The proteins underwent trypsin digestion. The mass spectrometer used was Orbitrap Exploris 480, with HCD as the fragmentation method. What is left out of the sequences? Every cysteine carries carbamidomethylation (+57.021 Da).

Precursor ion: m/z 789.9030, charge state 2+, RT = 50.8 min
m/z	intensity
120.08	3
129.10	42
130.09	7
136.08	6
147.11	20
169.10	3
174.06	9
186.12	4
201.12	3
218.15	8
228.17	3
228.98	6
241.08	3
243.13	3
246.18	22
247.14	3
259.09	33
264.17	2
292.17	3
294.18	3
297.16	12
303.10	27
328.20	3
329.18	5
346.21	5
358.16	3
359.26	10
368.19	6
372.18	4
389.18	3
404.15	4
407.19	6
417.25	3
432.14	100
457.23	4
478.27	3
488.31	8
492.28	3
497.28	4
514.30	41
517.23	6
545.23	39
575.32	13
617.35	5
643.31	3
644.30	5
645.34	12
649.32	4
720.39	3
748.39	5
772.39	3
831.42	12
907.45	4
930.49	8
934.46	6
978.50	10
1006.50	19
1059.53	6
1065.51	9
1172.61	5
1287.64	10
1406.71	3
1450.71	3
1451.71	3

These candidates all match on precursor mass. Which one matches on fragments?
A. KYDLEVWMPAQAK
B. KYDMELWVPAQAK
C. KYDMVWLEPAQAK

A fits best. b and y ions matched in the spectrum: 18 for A, 11 for B and 11 for C.

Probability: 99%
Ion assignments: 147.11 -> y1 | 218.15 -> y2 | 346.21 -> y3 | 417.25 -> y4 | 514.30 -> y5 | 645.34 -> y6 | 831.42 -> y7 | 930.49 -> y8 | 1059.53 -> y9 | 1172.61 -> y10 | 1287.64 -> y11 | 1450.71 -> y12 | 292.17 -> b2 | 407.19 -> b3 | 649.32 -> b5 | 748.39 -> b6 | 934.46 -> b7 | 1065.51 -> b8 | 129.10 -> y1-H2O | 130.09 -> y1-NH3 | 201.12 -> y2-NH3 | 328.20 -> y3-H2O | 329.18 -> y3-NH3 | 457.23 -> y8-NH3++ | 389.18 -> b3-H2O | 264.17 -> a2 | 720.39 -> a6 | 297.16 -> internal PAQ | 358.16 -> internal DLE | 368.19 -> internal PAQA | 136.08 -> imm(Y) | 1451.71 -> y12 iso1